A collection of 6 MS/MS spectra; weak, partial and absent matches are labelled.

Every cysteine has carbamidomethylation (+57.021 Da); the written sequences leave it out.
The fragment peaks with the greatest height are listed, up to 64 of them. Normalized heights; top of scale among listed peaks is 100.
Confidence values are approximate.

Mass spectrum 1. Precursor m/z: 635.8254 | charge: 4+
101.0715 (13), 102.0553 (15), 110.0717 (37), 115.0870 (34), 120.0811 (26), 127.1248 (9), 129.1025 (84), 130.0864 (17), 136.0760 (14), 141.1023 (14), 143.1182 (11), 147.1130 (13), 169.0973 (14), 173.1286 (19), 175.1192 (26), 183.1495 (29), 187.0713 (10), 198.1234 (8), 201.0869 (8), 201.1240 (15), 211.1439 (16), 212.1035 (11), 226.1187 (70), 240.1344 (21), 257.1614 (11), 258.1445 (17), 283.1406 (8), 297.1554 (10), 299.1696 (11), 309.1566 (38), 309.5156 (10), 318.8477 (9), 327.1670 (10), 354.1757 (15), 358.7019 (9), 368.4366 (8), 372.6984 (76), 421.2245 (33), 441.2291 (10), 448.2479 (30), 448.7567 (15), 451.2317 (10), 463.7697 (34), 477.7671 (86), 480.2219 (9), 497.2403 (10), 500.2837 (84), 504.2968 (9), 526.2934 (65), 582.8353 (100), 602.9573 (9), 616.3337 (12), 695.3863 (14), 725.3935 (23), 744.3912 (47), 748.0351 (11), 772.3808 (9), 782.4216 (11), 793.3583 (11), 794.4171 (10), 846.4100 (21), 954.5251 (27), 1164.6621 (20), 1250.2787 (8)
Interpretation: RPGHPAQPLPLPQTASS[Phospho]PQPQQK [80%]; else RPGHPAQPLPLPQTAS[Phospho]SPQPQQK [15%]
Positional isomers that this scan does not fully resolve.
Protein match: PH domain leucine-rich repeat-containing protein phosphatase 1 (PHLPP1, O60346); Species: Homo sapiens
Fragment ions for the leading candidate:
b11(2+) 582.8353
b9(2+) 477.7671
y1-H2O 129.1025
y4 500.2837
b7(2+) 372.6984
internal QP 226.1187
b10(2+) 526.2934
b7 744.3912
internal PQT-H2O 309.1566
immonium H 110.0717
b8(2+) 421.2245
internal PL-CO 183.1495
b9 954.5251
y6 725.3935
b11 1164.6621
y2-NH3 258.1445
y1-NH3 130.0864
internal PL 211.1439
internal QPQ 354.1757
b13(2+) 695.3863
internal PA-CO 141.1023
internal PA 169.0973
y1 147.1130
immonium Q 101.0715
b6 616.3337
y2-H2O 257.1614
internal PQT 327.1670
y7-H3PO4 794.4171
internal PQPQ 451.2317
internal PAQ 297.1554
y8-H3PO4(2+) 441.2291
b9(3+) 318.8477
internal QP-CO 198.1234

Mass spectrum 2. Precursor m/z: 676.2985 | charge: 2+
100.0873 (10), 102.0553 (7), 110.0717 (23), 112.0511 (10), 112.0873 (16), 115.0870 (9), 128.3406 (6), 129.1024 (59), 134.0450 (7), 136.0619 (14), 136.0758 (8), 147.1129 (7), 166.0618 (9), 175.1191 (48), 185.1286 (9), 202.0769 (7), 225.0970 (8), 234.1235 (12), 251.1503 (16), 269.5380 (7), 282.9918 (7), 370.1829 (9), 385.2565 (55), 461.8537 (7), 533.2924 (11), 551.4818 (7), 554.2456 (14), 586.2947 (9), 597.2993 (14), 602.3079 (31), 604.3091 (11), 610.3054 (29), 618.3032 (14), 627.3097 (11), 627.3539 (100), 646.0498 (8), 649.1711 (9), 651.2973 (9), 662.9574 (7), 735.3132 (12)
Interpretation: no reliable match

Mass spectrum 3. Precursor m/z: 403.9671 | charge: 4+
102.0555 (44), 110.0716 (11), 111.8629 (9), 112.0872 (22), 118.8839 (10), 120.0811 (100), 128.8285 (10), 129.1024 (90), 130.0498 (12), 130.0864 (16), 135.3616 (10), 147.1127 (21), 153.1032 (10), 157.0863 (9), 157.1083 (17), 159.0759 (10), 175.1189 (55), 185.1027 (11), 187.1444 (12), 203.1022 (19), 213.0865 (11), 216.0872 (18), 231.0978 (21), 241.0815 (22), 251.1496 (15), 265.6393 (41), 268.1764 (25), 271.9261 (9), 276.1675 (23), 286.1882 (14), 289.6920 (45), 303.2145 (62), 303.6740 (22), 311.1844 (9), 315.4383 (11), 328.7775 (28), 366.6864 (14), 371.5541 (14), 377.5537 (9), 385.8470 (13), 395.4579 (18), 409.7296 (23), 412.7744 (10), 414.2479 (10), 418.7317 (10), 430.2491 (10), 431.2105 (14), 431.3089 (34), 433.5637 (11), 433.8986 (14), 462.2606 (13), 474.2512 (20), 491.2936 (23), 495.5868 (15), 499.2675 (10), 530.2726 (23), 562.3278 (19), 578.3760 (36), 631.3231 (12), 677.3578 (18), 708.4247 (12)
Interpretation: no reliable match

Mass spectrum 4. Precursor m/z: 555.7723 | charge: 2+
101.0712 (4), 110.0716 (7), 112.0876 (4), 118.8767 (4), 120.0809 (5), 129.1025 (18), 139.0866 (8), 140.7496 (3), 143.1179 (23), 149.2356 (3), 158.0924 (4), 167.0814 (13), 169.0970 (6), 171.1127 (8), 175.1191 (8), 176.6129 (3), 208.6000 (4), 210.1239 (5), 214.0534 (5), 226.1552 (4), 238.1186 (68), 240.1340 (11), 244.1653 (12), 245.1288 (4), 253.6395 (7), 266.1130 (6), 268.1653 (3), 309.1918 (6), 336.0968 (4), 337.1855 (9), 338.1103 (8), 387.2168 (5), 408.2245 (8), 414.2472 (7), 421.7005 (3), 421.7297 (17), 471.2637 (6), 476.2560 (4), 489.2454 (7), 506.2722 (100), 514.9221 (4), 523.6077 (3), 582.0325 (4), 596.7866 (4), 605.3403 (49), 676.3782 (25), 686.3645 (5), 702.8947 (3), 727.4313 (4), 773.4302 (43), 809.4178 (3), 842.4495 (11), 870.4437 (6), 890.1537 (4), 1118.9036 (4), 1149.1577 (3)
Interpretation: no reliable match

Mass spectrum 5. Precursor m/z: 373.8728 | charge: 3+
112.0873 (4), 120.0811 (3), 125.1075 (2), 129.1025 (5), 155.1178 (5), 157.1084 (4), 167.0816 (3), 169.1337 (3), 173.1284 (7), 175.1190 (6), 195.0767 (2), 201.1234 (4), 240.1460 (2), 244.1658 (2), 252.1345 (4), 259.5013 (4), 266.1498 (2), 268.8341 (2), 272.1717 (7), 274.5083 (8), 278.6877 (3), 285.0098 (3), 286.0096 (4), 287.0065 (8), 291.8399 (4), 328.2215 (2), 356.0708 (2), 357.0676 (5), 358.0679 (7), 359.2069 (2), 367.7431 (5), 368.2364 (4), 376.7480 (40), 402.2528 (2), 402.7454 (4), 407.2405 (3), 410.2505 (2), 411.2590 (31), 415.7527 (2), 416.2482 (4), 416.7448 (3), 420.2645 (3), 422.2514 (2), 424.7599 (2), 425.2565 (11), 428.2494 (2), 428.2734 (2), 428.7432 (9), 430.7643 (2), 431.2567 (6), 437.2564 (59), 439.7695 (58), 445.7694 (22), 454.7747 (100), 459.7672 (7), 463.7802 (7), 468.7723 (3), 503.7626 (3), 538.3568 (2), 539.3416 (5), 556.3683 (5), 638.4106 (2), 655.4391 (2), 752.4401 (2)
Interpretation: LSS[Phospho]PVKRPR [95%]
PTMs: phosphorylation on S3; Theoretical neutral mass: 1118.5961 Da; Mass error: +0.4 ppm; Protein match: DNA (cytosine-5)-methyltransferase 1 (DNMT1, P26358); Species: Homo sapiens; Order taken from the database: none
Fragment ions:
y8-H3PO4(2+) 454.7747
y6(2+) 376.7480
y2 272.1717
a2 173.1284
y1 175.1190
y4 556.3683
y4-NH3 539.3416
y6-NH3(2+) 368.2364
y1-H2O 157.1084
immonium R-NH3 112.0873
b2 201.1234
y4(2+) 278.6877
y8(2+) 503.7626
y5 655.4391
y5-NH3 638.4106
y5(2+) 328.2215
y3 428.2734
y4-H2O 538.3568

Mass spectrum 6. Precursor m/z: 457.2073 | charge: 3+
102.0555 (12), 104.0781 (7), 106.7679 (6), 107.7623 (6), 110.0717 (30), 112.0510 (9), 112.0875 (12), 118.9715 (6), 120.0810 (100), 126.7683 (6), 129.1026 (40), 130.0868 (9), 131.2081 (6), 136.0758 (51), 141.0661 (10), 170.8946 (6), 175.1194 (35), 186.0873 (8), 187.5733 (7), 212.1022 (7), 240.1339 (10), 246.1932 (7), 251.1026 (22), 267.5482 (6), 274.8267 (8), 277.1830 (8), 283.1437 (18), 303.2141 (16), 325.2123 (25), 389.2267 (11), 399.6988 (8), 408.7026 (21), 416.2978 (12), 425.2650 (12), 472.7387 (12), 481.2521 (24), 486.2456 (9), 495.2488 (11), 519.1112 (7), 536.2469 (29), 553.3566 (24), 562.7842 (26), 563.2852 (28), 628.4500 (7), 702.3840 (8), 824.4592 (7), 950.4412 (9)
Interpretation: FYS[Phospho]DSHHLKR [90%]; else FYSDS[Phospho]HHLKR [5%]
Positional isomers that this scan does not fully resolve.
PTMs: phosphorylation on S3; Theoretical neutral mass: 1368.5976 Da; Mass error: +1.8 ppm; Protein match: PHD finger protein 3 (PHF3, Q92576); Species: Homo sapiens; Order taken from the database: F1-D4, S5-H6
Fragment ions for the leading candidate:
immonium F 120.0810
immonium Y 136.0758
y1 175.1194
immonium H 110.0717
y9-H3PO4(2+) 13C 563.2852
y9-H3PO4(2+) 562.7842
y4 553.3566
y8-H3PO4(2+) 481.2521
a2 283.1437
y2 303.2141
y3 416.2978
immonium R-NH3 112.0875
y6(2+) 389.2267
y4(2+) 277.1830

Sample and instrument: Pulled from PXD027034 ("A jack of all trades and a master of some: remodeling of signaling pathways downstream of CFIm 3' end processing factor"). Sample source (organism): Homo sapiens. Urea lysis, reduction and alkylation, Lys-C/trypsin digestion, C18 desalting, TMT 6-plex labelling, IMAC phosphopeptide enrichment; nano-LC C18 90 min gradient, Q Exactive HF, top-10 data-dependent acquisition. These spectra were measured on Q Exactive HF.